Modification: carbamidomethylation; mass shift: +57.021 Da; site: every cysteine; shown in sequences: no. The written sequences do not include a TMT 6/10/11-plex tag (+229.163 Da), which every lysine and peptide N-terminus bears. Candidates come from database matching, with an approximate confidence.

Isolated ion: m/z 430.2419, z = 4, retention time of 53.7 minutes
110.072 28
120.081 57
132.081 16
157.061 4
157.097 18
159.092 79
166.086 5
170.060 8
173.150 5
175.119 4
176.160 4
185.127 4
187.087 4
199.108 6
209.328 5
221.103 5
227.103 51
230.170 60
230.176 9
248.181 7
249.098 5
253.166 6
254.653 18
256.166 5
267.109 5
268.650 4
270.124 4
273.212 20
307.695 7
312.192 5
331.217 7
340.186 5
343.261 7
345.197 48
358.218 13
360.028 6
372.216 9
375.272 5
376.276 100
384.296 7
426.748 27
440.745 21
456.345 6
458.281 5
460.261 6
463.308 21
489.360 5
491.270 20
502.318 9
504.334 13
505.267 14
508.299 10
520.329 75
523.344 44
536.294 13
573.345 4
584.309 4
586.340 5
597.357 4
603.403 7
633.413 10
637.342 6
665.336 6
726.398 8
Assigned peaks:
y1	376.276
y2	523.344
b1	345.197
b2	458.281
b3^2	307.695
b4^2	372.216
b5^2	440.745
b6^2	505.267
b3-NH3	597.357
b4-NH3	726.398
int(EH-H2O)	249.098
int(EH)	267.109
int(IREH)	536.294
immonium H	110.072
immonium F	120.081
immonium W	159.092
intact tag	230.170
Interpretation: DIREHEWFK
Reliability: 99%
Modified residues: only the fixed ones; Chemical formula: C74[13C]8H122N18[15N]2O20; Explained intensity: 51%; Cleavages seen: 8 of 8; Neutral mass: 1716.938 Da; Order not fixed by the main ion series: none

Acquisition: The analysed material came from Homo sapiens. Protease: trypsin. The instrument was Q Exactive HF, and the fragmentation method was HCD.